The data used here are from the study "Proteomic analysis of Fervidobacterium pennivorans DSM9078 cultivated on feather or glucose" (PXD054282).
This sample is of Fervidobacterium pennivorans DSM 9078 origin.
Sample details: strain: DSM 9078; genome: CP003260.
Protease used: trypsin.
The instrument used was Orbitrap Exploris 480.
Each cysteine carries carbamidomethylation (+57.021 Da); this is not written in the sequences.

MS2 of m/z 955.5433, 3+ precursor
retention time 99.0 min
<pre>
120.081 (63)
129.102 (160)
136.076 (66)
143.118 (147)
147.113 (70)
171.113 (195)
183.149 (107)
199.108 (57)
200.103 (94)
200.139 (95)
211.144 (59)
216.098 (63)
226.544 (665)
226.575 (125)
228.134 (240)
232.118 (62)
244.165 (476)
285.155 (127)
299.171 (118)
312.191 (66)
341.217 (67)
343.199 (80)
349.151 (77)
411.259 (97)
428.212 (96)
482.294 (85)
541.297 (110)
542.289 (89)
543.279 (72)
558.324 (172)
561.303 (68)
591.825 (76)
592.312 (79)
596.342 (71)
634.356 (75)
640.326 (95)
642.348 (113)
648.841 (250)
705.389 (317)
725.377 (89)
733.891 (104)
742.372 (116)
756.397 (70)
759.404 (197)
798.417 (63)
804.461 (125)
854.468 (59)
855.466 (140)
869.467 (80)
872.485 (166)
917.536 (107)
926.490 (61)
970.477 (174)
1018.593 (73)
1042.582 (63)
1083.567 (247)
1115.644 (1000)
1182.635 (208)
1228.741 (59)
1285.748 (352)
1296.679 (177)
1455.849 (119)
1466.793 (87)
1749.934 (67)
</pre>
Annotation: y1-H2O (129.102); imm Y (136.076); a2 (143.118); y1 (147.113); b2 (171.113); int(LP-CO) (183.149); int(PT) (199.108); int(AQ) (200.103); int(NL-CO) (200.139); int(LP) (211.144); int(NL) (228.134); y2 (244.165); int(NLG) (285.155); b3 (299.171); int(LPT) (312.191); int(LGIG) (341.217); int(ANY) (349.151); int(PTLV) (411.259); b4 (428.212); int(PTLVA) (482.294); b5 (541.297); b10(2+) (542.289); y10(2+) (558.324); b11(2+) (591.825); int(PTLVAN) (596.342); y5 (634.356); b12-NH3(2+) (640.326); b12(2+) (648.841); y6 (705.389); b14-NH3(2+) (725.377); b14(2+) (733.891); y7 (804.461); b8 (855.466); y8 (917.536); b9 (970.477); y9 (1018.593); b10 (1083.567); y10 (1115.644); b11 (1182.635); y11 (1228.741); y12 (1285.748); b12 (1296.679); y14 (1455.849); b14 (1466.793)
Leading candidate: VAQELKEGDLVNLGIGLPTLVANYIPK
Match confidence: almost certain
PTMs: none | Precursor mass error: +0.8 ppm | Bond coverage: 21 of 26 | Protein match: 3-oxoacid CoA-transferase, B subunit (Ferpe_0537, H9UAY2) | Location: 13-39 | Measured neutral mass: 2863.608 Da